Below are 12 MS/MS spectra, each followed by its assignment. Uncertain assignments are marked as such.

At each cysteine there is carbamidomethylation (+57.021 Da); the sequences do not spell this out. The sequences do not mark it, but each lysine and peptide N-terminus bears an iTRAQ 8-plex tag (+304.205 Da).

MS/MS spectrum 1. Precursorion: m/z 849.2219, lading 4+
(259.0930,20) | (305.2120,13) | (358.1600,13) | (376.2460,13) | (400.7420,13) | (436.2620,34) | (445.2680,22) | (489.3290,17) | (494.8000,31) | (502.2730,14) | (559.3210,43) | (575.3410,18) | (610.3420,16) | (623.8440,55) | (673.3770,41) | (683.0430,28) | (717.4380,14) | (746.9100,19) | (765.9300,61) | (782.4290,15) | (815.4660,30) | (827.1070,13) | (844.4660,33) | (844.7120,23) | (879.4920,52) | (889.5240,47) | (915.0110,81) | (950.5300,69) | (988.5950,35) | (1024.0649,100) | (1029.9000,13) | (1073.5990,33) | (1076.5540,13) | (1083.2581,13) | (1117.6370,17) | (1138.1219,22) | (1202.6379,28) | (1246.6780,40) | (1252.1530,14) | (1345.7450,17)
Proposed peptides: {"ALLDTAVEEVFAAQVHN(deam)LEQSTLKR at M+2": 0.75, "ALLDTAVEEVFAAQVHNLEQ(deam)STLKR at M+2": 0.15}
Source protein: Uncharacterized protein (PHATRDRAFT_45935, B7FZ76)
Ion assignments under the best match: 259.0930 internal EE, 305.2120 intact tag, 358.1600 internal VEE, 376.2460 b1, 489.3290 b2, 610.3420 y13 3+, 683.0430 y15 3+, 717.4380 b4, 765.9300 y10 2+, 815.4660 y11 2+, 844.4660 prec-NH3 4+, 844.7120 prec-NH3 4+ isotope, 879.4920 y12 2+, 889.5240 b6, 915.0110 y13 2+, 950.5300 y14 2+, 988.5950 b7, 1024.0649 y15 2+, 1073.5990 y16 2+, 1117.6370 b8, 1138.1219 y17 2+, 1202.6379 y18 2+, 1246.6780 b9, 1345.7450 b10

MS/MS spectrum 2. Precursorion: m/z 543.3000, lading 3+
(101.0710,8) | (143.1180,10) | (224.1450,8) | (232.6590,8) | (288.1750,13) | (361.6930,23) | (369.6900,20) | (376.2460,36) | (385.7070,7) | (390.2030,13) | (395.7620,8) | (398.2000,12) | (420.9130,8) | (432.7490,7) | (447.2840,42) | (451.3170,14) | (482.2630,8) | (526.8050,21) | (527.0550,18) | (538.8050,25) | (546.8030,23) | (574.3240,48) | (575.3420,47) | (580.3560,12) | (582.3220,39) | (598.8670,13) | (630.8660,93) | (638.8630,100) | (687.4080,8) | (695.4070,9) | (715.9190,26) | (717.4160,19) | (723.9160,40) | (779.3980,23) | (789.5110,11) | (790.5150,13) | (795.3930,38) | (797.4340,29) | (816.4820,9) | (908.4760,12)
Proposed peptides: {"AAHGEVSFFISR at M+3": 0.15, "AGNGLDADGTK at M+1": 0.10, "another sequence or form": 0.75}
Ion assignments under the best match: 376.2460 b1, 385.7070 b5 2+, 447.2840 b2

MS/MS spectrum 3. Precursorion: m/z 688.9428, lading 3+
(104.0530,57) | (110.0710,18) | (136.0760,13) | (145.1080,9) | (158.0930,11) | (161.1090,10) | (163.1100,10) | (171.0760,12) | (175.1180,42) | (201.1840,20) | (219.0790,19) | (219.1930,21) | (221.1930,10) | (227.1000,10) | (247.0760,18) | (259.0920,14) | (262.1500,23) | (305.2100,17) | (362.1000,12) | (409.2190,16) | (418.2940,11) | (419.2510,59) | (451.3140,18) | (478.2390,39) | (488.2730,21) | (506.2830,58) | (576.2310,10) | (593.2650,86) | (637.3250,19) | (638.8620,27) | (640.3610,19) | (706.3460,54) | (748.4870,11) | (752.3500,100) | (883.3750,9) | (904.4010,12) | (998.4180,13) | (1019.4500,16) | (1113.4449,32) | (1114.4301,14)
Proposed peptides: {"NSMDMDDM(ox)LDS(ph)FSR at M+1": 0.98}
Mods: oxidation on M8 and phosphorylation on S11
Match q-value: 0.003
Source protein: DUF6824 domain-containing protein (PHATRDRAFT_46499, B7G1F6)
Ion assignments: 104.0530 M immonium, 158.0930 y1-NH3, 175.1180 y1, 219.0790 internal SM, 262.1500 y2, 305.2100 intact tag, 362.1000 internal DMD, 409.2190 y3, 419.2510 b1, 478.2390 y4-H3PO4, 488.2730 b2-H2O, 506.2830 b2, 593.2650 y5-H3PO4, 637.3250 b3, 706.3460 y6-H3PO4, 752.3500 b4, 998.4180 b6, 1113.4449 b7

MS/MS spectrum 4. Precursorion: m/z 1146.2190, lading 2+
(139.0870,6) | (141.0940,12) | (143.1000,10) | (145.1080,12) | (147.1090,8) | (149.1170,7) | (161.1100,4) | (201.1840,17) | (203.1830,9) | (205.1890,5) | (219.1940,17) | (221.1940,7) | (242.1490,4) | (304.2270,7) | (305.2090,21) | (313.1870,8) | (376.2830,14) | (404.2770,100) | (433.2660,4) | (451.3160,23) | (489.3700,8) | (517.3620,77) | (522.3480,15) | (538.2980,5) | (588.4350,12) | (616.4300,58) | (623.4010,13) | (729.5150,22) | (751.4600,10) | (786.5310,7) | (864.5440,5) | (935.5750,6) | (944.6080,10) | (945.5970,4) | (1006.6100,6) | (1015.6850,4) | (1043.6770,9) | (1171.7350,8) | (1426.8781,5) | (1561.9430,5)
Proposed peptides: {"VLVIGTGVAGLAAIQTAK at M+1": 0.99}
Mods: only the fixed ones
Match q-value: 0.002
Source protein: NAD(P) transhydrogenase, mitochondrial (PHATRDRAFT_23552, B7GC36)
Ion assignments: 242.1490 internal IQ, 305.2090 intact tag, 313.1870 internal AIQ, 376.2830 a1, 404.2770 b1, 451.3160 y1, 489.3700 a2, 517.3620 b2, 522.3480 y2, 588.4350 a3, 616.4300 b3, 623.4010 y3, 729.5150 b4, 751.4600 y4, 786.5310 b5, 864.5440 y5, 935.5750 y6, 944.6080 b7, 1006.6100 y7, 1043.6770 b8, 1171.7350 b10, 1426.8781 b13, 1561.9430 y14

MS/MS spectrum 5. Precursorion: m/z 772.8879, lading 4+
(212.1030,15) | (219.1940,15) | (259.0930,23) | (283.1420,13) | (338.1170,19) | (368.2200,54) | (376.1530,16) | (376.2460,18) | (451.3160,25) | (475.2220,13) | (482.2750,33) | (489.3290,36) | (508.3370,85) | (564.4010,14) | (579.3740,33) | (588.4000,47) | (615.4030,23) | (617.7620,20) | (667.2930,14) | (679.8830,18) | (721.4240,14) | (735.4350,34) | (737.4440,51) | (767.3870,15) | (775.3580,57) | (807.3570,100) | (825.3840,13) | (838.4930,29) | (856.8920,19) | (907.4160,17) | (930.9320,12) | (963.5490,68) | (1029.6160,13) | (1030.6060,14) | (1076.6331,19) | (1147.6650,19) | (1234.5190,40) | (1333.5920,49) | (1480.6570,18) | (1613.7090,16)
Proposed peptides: {"AIVM(ox)LDLAQTVPLETYEHM(diox)AFMGR": 0.25, "AIVM(ox)LDLAQTVPLETYEHMAFM(diox)GR": 0.10, "another sequence or form": 0.65}
Ion assignments under the best match: 376.1530 internal M(ox)LD, 376.2460 b1, 475.2220 internal VM(ox)LD, 489.3290 b2, 588.4000 b3, 735.4350 b4, 807.3570 y13 2+, 856.8920 y14 2+, 907.4160 y15 2+, 963.5490 b6, 1076.6331 b7, 1147.6650 b8, 1613.7090 y13

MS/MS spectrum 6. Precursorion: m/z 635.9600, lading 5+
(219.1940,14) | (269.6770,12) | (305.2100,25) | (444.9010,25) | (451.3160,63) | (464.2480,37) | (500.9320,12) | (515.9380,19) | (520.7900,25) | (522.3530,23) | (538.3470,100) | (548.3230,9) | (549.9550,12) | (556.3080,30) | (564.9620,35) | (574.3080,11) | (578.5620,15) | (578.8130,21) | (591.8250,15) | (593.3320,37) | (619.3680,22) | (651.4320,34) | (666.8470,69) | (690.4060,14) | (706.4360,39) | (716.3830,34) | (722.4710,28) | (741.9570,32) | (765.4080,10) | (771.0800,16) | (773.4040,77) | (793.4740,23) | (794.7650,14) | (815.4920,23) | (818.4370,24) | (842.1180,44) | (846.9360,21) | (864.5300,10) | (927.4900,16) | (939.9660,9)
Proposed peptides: {"YIEIHGPAM(ox)VNFADKAAALSK at M+1": 0.99}
Mods: oxidation on M9
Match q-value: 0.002
Source protein: NmrA-like domain-containing protein (PTTT1_LOCUS7629, A0A8J9S3J2)
Ion assignments: 269.6770 y2 2+, 305.2100 intact tag, 451.3160 y1, 538.3470 y2, 593.3320 b8 2+, 619.3680 internal ADK, 651.4320 y3, 666.8470 b9 2+, 690.4060 internal ADKA, 706.4360 y8 2+, 716.3830 b10 2+, 722.4710 y4, 741.9570 y9 2+, 771.0800 b15 3+, 773.4040 b11 2+, 794.7650 b16 3+, 815.4920 y10 2+, 818.4370 b17 3+, 842.1180 b18 3+, 846.9360 b12 2+, 939.9660 b14 2+

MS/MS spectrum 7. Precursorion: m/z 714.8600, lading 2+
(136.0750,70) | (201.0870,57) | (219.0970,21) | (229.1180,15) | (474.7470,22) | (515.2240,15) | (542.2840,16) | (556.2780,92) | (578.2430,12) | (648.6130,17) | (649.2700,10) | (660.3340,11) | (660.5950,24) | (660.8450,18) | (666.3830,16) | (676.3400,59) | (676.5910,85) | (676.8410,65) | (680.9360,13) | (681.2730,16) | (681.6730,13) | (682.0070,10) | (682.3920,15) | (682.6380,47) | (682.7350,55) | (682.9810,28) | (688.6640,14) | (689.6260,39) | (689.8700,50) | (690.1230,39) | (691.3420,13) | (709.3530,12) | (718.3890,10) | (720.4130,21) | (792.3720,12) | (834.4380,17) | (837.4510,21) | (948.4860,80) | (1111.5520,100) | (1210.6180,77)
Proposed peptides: {"GLQ(deam)TENYVEA": 0.60, "another sequence or form": 0.40}
Ion assignments: 136.0750 Y immonium, 201.0870 y2-H2O, 219.0970 y2, 578.2430 y5-NH3, 834.4380 b5, 948.4860 b6, 1111.5520 b7, 1210.6180 b8

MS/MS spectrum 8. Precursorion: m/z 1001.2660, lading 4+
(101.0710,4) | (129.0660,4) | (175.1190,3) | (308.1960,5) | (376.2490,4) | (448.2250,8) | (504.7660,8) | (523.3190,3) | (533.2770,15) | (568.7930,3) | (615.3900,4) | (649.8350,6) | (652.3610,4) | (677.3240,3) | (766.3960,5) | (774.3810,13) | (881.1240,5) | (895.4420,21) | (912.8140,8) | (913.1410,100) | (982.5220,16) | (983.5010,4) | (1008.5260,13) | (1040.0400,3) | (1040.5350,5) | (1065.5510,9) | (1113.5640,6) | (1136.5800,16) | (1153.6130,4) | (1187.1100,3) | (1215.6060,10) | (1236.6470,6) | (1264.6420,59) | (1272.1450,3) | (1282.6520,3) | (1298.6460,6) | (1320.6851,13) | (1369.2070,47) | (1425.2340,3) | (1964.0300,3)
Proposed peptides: {"AFEDELGAQPPLGFFDPLGLVADGDQEKFDR": 0.90}
Mods: only the fixed ones
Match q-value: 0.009
Ion assignments: 101.0710 Q immonium, 129.0660 internal GA, 175.1190 y1, 308.1960 internal PPL, 376.2490 b1, 523.3190 b2, 649.8350 y8 2+, 652.3610 b3, 677.3240 internal PLGFFD, 913.1410 y22 3+, 982.5220 y15 2+, 1040.0400 y16 2+, 1040.5350 y16 2+ isotope, 1113.5640 y17 2+, 1187.1100 y18 2+, 1215.6060 y19 2+, 1272.1450 y20 2+, 1298.6460 y8, 1320.6851 y21 2+, 1369.2070 y22 2+, 1964.0300 y15

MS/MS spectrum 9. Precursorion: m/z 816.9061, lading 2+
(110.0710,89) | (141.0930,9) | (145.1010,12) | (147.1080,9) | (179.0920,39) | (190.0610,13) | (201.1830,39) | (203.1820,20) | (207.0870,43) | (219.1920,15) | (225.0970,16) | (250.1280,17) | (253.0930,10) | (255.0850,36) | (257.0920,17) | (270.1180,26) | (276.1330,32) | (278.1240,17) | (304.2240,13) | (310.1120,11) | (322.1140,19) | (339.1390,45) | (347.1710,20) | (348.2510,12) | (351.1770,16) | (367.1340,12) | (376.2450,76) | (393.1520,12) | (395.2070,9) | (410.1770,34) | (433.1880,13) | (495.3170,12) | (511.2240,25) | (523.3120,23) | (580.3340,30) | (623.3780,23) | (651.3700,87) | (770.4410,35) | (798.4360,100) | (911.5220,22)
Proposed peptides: {"AFGAFILTAS(ph)HN": 0.95}
Mods: phosphorylation on S10
Source protein: UDP-Glucose-Pyrophosphorylase/Phosphoglucomutase (UGP/PGM, B7GE51)
Ion assignments: 110.0710 H immonium, 253.0930 y2-NH3, 270.1180 y2, 276.1330 internal FGA, 339.1390 y3-H3PO4, 348.2510 a1, 376.2450 b1, 410.1770 y4-H3PO4, 495.3170 a2, 511.2240 y5-H3PO4, 523.3120 b2, 580.3340 b3, 623.3780 a4, 651.3700 b4, 770.4410 a5, 798.4360 b5, 911.5220 b6

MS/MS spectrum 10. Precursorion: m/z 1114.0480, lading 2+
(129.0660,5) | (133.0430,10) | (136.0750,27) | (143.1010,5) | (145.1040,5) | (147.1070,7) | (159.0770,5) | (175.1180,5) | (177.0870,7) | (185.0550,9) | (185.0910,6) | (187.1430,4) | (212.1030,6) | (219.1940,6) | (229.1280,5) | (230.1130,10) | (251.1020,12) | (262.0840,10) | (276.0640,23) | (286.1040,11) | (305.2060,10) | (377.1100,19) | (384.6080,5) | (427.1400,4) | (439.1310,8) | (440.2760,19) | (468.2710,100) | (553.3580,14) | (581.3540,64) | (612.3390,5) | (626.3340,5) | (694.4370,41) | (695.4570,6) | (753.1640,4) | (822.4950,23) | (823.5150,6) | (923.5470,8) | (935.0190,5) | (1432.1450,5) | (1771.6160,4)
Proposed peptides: {"YIIQTSGTTLGATCDYSA at M+1": 0.85, "another sequence or form": 0.15}
Mods: only the fixed ones
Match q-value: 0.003
Source protein: Adenosine kinase (PHATRDRAFT_51242, B7GCE4)
Ion assignments: 129.0660 internal GA, 133.0430 C(cam) immonium, 136.0750 Y immonium, 159.0770 y2-H2O, 177.0870 y2, 212.1030 internal QT-H2O, 230.1130 internal QT, 251.1020 internal YS, 262.0840 internal TC, 276.0640 internal CD, 377.1100 internal TCD, 440.2760 a1, 468.2710 b1, 553.3580 a2, 581.3540 b2, 694.4370 b3, 822.4950 b4, 923.5470 b5

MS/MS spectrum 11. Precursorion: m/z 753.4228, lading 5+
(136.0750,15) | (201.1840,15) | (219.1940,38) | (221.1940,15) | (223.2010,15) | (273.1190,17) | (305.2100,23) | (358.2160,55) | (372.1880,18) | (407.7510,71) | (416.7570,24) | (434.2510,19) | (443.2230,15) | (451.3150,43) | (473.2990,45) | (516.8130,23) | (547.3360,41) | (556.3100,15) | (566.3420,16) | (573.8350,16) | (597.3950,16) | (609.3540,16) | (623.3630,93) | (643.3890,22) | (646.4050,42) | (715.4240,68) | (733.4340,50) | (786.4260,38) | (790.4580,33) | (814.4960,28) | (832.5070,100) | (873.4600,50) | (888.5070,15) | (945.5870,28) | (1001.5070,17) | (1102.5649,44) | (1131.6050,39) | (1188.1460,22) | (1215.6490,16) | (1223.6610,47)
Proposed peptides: {"ELVSVISGGAVAIDEELKQLTQSYGDK at M+1": 0.99}
Mods: only the fixed ones
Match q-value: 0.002
Source protein: V-type proton ATPase subunit C (PHATRDRAFT_55482, B7FTS7)
Ion assignments: 136.0750 Y immonium, 273.1190 internal SGGA, 305.2100 intact tag, 434.2510 b1, 451.3150 y1, 547.3360 b2, 566.3420 y2, 623.3630 y3, 646.4050 b3, 715.4240 b4-H2O, 733.4340 b4, 786.4260 y4, 814.4960 b5-H2O, 832.5070 b5, 873.4600 y5, 888.5070 y10 2+, 945.5870 b6, 1001.5070 y6, 1102.5649 y7, 1131.6050 y14 2+, 1188.1460 y15 2+, 1215.6490 y8, 1223.6610 y16 2+

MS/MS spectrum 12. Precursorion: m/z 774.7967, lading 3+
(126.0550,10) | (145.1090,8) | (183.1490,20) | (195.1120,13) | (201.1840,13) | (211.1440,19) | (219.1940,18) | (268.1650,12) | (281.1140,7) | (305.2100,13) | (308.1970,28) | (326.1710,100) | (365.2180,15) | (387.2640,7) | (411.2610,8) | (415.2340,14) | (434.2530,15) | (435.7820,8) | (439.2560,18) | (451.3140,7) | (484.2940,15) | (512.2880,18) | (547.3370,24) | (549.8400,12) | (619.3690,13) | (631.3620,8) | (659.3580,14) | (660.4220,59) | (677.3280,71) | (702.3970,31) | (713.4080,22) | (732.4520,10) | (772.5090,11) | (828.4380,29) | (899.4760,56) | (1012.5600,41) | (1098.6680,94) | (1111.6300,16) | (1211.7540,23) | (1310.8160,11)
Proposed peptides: {"EILLPIDIVIADKFD": 0.99}
Mods: only the fixed ones
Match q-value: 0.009
Source protein: Phosphoglycerate kinase (PGK1, Q9M7P7)
Ion assignments: 183.1490 internal LP-CO, 211.1440 internal LP, 281.1140 y2, 305.2100 intact tag, 326.1710 internal PID, 434.2530 b1, 439.2560 internal LPID, 547.3370 b2, 619.3690 internal ADK, 660.4220 b3, 713.4080 y3, 732.4520 internal IADK, 828.4380 y4, 899.4760 y5, 1012.5600 y6, 1098.6680 b7, 1111.6300 y7, 1211.7540 b8, 1310.8160 b9

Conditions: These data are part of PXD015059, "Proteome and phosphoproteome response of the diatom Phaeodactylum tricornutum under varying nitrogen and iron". The sample material stems from Phaeodactylum tricornutum. Proteins were subjected to digestion with trypsin. Tandem mass spectra were obtained on LTQ Orbitrap Velos.